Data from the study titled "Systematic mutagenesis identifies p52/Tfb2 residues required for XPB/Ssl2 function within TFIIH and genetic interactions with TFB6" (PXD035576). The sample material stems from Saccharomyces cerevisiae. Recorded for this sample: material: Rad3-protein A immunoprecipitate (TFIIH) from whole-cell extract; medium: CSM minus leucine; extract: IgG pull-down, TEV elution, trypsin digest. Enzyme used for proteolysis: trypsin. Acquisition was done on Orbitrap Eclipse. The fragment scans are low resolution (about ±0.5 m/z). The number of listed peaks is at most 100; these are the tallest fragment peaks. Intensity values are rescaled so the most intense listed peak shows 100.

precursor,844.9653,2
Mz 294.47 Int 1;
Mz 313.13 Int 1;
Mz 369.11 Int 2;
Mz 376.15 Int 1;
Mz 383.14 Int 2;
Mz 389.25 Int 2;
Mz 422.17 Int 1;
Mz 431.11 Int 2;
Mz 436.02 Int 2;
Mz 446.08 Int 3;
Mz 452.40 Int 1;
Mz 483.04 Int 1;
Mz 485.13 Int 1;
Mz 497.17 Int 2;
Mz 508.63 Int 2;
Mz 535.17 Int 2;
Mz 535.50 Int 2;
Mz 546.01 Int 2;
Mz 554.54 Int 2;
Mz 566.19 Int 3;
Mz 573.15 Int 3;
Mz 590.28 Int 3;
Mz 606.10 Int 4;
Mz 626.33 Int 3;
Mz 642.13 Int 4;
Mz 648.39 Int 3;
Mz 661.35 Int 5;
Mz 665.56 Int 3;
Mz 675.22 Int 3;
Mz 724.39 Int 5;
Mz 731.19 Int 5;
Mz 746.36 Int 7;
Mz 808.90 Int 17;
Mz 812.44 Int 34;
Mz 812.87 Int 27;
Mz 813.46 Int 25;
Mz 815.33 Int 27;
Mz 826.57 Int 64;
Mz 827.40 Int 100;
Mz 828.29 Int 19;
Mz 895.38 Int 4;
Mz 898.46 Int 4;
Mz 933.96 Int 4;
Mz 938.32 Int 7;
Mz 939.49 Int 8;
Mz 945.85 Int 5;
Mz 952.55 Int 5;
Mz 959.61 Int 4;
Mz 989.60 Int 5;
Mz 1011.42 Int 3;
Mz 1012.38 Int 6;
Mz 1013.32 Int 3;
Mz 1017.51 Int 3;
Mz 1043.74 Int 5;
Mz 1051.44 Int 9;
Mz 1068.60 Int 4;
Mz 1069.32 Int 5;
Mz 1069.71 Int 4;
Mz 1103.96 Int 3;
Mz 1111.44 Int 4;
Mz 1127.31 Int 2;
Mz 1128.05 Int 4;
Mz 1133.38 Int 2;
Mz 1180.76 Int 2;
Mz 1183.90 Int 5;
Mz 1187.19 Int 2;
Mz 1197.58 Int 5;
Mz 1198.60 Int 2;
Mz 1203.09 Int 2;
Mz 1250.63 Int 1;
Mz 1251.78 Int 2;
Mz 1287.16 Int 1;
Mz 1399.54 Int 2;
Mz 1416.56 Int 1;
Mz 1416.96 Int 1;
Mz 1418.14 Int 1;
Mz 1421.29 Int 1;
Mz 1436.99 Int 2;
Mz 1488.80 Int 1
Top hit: SLAGYSVISYLLQFK (probable, 90%)
Mods: none; Chemical formula: C81H125N17O22; Monoisotopic mass: 1687.9185 Da; Error: -1.5 ppm; Explained intensity: 3%; Protein: Phosphatidylinositol 4-kinase STT4 (STT4, P37297); Residues: 1739-1753; Measured neutral mass: 1687.916 Da; Order not fixed by the main ion series: S1-Y5, S6-I8, S9-Y10, L11-K15
What each peak is:
y10: 1197.58
y7: 898.46
y5: 648.39
y10 isotope: 1198.60
y10-NH3: 1180.76